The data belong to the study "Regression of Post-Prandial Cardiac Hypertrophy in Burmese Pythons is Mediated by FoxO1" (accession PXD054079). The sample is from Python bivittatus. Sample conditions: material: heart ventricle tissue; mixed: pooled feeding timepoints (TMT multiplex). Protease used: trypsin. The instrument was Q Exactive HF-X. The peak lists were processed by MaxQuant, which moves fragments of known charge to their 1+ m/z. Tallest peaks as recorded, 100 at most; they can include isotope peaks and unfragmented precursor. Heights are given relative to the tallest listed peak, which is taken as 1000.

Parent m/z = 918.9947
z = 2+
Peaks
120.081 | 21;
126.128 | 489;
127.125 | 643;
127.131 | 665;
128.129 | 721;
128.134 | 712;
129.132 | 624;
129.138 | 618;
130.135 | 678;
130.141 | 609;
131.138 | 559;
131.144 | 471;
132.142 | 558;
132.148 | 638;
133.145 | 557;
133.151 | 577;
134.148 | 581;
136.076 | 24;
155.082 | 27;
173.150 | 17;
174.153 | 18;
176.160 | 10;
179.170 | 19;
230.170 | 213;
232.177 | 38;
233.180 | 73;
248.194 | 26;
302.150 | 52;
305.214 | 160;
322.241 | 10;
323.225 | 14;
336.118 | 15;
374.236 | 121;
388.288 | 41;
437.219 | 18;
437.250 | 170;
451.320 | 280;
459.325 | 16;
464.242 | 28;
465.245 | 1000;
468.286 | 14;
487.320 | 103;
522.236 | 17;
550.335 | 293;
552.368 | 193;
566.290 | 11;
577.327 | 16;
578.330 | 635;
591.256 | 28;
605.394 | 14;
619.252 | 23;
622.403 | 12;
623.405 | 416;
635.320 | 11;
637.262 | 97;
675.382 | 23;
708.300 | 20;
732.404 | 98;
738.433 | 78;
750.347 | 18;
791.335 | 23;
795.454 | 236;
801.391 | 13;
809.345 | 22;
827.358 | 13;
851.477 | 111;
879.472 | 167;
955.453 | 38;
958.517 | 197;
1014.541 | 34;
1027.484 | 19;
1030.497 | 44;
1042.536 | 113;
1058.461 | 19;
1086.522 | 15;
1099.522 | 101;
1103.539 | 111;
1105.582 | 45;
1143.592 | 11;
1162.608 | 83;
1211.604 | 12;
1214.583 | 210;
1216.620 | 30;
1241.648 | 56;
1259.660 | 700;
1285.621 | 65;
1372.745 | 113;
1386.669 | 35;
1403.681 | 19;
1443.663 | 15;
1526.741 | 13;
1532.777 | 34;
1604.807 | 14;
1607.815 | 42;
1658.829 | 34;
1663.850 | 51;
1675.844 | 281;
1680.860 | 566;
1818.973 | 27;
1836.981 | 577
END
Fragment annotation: 451.320 y1, 552.368 y2, 623.405 y3, 738.433 y4, 795.454 y5, 958.517 y6, 1105.582 y7, 1162.608 y8, 1259.660 y9, 1372.745 y10, 465.245 b1, 578.330 b2, 675.382 b3, 732.404 b4, 879.472 b5, 1042.536 b6, 1214.583 b8, 1285.621 b9, 1386.669 b10, 605.394 y3-H2O, 1241.648 y9-H2O, 437.250 a1, 550.335 a2, 851.477 a5, 1014.541 a6, 1836.981 parent, 155.082 int(PG), 302.150 int(PGF), 336.118 int(YGD), 522.236 int(PGFYG), 637.262 int(PGFYGD), 120.081 F immonium, 136.076 Y immonium, 305.214 tag ion, 126.128 reporter, 127.125 reporter, 127.131 reporter, 128.129 reporter, 128.134 reporter, 129.132 reporter, 129.138 reporter, 130.135 reporter, 130.141 reporter, 131.138 reporter, 131.144 reporter, 132.142 reporter, 132.148 reporter, 133.145 reporter, 133.151 reporter, 134.148 reporter
Sequences that fit:
1) (+304.21)-C(+57.02)LPGFYGDATK(+304.21) 99%
Intensity explained: 87%; Bonds covered: 10 of 10; From protein: Laminin subunit alpha-2 (LAMA2, A0A9F5ICV6); Position in protein: 247-257; Organism: Python bivittatus; Neutral mass: 1835.975 Da; Order not fixed by the main ion series: none